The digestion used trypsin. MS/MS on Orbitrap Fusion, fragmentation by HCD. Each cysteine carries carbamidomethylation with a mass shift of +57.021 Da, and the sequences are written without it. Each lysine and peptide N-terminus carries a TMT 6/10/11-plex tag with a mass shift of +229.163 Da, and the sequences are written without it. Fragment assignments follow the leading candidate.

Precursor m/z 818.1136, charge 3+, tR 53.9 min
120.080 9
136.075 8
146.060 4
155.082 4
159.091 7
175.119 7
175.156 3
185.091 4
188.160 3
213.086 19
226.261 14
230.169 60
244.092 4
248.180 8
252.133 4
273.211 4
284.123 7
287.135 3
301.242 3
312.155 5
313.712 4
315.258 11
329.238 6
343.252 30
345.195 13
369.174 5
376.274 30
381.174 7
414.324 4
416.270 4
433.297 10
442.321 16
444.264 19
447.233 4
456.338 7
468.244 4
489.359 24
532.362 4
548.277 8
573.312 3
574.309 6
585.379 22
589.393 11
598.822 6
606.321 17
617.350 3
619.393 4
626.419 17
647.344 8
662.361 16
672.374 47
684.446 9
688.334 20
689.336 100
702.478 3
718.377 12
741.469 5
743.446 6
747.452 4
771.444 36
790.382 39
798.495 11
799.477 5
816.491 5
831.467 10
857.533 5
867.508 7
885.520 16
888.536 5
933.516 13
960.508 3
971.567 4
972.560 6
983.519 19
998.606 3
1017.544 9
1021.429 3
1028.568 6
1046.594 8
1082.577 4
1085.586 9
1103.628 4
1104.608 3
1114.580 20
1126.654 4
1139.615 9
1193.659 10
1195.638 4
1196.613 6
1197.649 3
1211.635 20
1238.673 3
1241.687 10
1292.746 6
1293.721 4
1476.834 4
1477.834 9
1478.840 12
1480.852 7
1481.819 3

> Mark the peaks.
230.169 [cleaved tag] | 343.252 [b1] | 585.379 [b3] | 1114.580 [y11] | 1211.635 [y12] | 606.321 [y12++] | 885.520 [b7] | 718.377 [y7] | 315.258 [a1] | 798.495 [b6] | 831.467 [y8] | 1241.687 [b10] | 684.446 [b4] | 647.344 [y6] | 548.277 [y5] | 867.508 [b7-H2O] | 456.338 [b2] | 284.123 [PGE internal] | 381.174 [PPGE internal] | 175.119 [y1] | 741.469 [b5] | 447.233 [y4] | 468.244 [PGELA internal] | 252.133 [PPG internal] | 1126.654 [b9] | 998.606 [b8] | 287.135 [TAN internal] | 960.508 [y9]

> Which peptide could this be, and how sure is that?
ILEVGGSLQDPPGELAVTANSR
Estimated confidence: firm
Other contenders: n/a

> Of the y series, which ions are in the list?
y1, y4, y5, y6, y7, y8, y9, y11 and y12.